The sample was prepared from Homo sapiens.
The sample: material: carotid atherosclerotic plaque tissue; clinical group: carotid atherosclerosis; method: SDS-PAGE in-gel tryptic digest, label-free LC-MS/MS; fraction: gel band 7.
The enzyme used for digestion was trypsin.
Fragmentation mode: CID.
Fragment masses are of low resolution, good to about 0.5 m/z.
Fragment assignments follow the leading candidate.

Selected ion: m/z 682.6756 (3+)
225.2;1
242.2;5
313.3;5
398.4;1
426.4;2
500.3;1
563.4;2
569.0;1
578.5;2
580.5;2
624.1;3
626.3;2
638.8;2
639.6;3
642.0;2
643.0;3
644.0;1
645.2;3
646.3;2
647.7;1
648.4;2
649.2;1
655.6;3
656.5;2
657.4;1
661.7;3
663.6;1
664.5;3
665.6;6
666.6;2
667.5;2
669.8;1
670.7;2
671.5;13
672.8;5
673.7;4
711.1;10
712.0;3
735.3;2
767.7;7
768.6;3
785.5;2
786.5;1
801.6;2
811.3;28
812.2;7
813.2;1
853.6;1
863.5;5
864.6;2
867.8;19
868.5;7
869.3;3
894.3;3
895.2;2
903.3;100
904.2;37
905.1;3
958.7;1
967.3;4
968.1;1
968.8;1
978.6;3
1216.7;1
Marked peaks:
624.1,y10^2+
711.1,y11^2+ +C[+71.0371]
811.3,y13^2+ +SL
867.8,y14^2+ +L
903.3,y15^2+ +A
645.2,y16^3+ +Q
242.2,b2 +IQ
313.3,b3 +A
626.3,b6 +LSL
664.5,b12-18^2+
Proposed sequence: IQALSLC[+71.0371]SDQQSHLEFR, highly likely
PTMs: propionamide on C7; Calculated mass: 2045.0000 Da; Source protein: Vitamin K-dependent protein S (PROS1, P07225); Protein positions: 562-578; Taxon: Homo sapiens; Precursor neutral mass: 2045.005 Da; Order not fixed by the main ion series: S5-L6, S8-R17